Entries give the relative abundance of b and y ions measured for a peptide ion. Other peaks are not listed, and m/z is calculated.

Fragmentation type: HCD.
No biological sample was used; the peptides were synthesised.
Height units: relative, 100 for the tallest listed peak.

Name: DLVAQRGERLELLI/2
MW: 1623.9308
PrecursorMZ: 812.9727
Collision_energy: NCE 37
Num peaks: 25
132.102 5 y1
229.118 58 b2
245.186 18 y2
328.187 28 b3
358.270 1 y3
399.224 8 b4
435.227 1 b8^2+
513.278 21 b9^2+
527.282 2 b5
549.835 4 y9^2+
569.820 4 b10^2+
613.864 4 y10^2+
634.341 48 b11^2+
649.383 6 y11^2+
683.383 7 b6
690.883 16 b12^2+
698.917 35 y12^2+
740.405 1 b7
747.425 20 b13^2+
755.459 100 y13^2+
869.448 9 b8
885.540 2 y7
942.562 16 y8
1098.663 1 y9
1297.759 1 y11

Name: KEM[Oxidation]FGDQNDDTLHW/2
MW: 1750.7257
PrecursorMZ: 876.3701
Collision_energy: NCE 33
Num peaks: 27
205.097 6 y1
258.145 6 b2
342.156 100 y2
405.180 7 b3
455.240 6 y3
541.216 2 b9^2+
552.249 4 b4
556.288 7 y4
598.730 1 b10^2+
609.270 2 b5
649.254 3 b11^2+
671.315 5 y5
674.284 1 y11^2+
724.297 8 b6
774.325 5 b13^2+
786.342 3 y6
852.356 2 b7
900.385 3 y7
966.399 1 b8
1028.443 3 y8
1081.426 3 b9
1143.470 3 y9
1196.452 3 b10
1200.492 7 y10
1297.500 3 b11
1347.560 5 y11
1410.584 4 b12

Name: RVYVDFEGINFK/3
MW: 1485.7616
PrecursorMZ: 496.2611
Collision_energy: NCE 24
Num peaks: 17
147.113 5 y1
256.177 4 b2
261.158 1 y4^2+
294.181 9 y2
317.171 2 b5^2+
408.224 16 y3
419.240 27 b3
427.724 6 y7^2+
518.309 26 b4
521.308 6 y4
578.330 89 y5
633.336 100 b5
707.372 38 y6
780.404 50 b6
854.441 11 y7
966.468 2 b8
969.468 5 y8

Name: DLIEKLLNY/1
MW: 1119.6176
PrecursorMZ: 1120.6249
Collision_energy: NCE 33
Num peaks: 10
229.118 37 b2
296.124 4 y2
342.202 51 b3
471.245 39 b4
599.340 21 b5
650.387 20 y5
712.424 100 b6
779.430 9 y6
825.508 42 b7
939.551 10 b8

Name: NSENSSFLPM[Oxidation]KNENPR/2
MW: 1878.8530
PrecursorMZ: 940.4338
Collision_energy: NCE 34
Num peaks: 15
175.119 8 y1
202.082 26 b2
272.172 22 y2
331.125 17 b3
386.215 15 y3
445.168 12 b4
501.245 15 y8^2+
532.200 9 b5
629.300 16 y5
757.395 12 y6
775.375 9 y13^2+
1001.483 100 y8
1114.567 17 y9
1261.636 22 y10
1435.700 9 y12

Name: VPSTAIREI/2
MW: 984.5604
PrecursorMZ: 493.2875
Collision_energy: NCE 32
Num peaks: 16
132.102 2 y1
197.128 11 b2
261.145 1 y2
284.160 2 b3
301.187 1 y5^2+
351.711 1 y6^2+
385.208 1 b4
417.246 7 y3
427.740 1 b8^2+
443.753 74 y8^2+
456.245 1 b5
530.330 15 y4
601.367 25 y5
702.414 44 y6
789.446 100 y7
886.499 29 y8

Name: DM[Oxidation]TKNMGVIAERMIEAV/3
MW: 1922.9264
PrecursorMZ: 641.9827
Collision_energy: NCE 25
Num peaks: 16
118.086 41 y1
189.123 45 y2
318.166 10 y3
397.662 6 b7^2+
447.196 16 b8^2+
503.738 13 b9^2+
681.829 10 b12^2+
747.349 21 b13^2+
794.317 11 b7
803.891 51 b14^2+
847.434 12 y7
868.412 100 b15^2+
893.386 30 b8
903.931 65 b16^2+
918.471 24 y8
1031.555 8 y9

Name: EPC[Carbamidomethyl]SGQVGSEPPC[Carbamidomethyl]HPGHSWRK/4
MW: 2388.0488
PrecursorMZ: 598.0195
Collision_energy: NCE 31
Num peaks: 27
147.113 4 y1
227.103 2 b2
357.196 1 y5^2+
421.205 3 y10^3+
434.233 5 y7^2+
453.556 24 y11^3+
489.293 1 y3
502.762 1 y8^2+
531.187 1 b5
576.325 3 y4
582.778 5 y9^2+
620.297 2 y16^3+
631.304 24 y10^2+
659.245 15 b6
679.830 100 y11^2+
744.352 4 y12^2+
758.314 4 b7
787.868 6 y13^2+
815.335 3 b8
816.378 20 y14^2+
865.913 3 y15^2+
867.458 13 y7
902.367 1 b9
1004.517 2 y8
1031.410 2 b10
1164.548 1 y9
1261.601 2 y10

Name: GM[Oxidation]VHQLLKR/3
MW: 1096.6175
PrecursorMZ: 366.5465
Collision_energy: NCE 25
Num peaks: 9
175.119 11 y1
205.064 17 b2
303.214 10 y2
329.224 4 y5^2+
397.753 65 y6^2+
416.298 13 y3
447.288 100 y7^2+
529.382 8 y4
657.441 24 y5

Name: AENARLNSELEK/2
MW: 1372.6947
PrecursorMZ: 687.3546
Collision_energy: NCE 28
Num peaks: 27
147.113 96 y1
201.087 16 b2
276.155 72 y2
315.130 7 b3
386.167 3 b4
389.239 54 y3
428.717 4 b8^2+
493.239 29 b9^2+
518.282 8 y4
530.293 3 y9^2+
542.268 11 b5
549.781 13 b10^2+
587.315 68 y10^2+
605.314 15 y5
614.302 13 b11^2+
651.836 8 y11^2+
655.352 12 b6
719.357 8 y6
769.395 18 b7
832.441 10 y7
856.427 12 b8
985.470 100 b9
988.542 3 y8
1059.579 2 y9
1098.554 80 b10
1173.622 5 y10
1227.596 98 b11

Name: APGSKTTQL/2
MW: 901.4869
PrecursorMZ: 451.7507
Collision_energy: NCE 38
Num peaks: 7
132.102 94 y1
169.097 57 b2
260.160 22 y2
386.203 57 b8^2+
416.232 44 y8^2+
734.404 100 y7
831.457 32 y8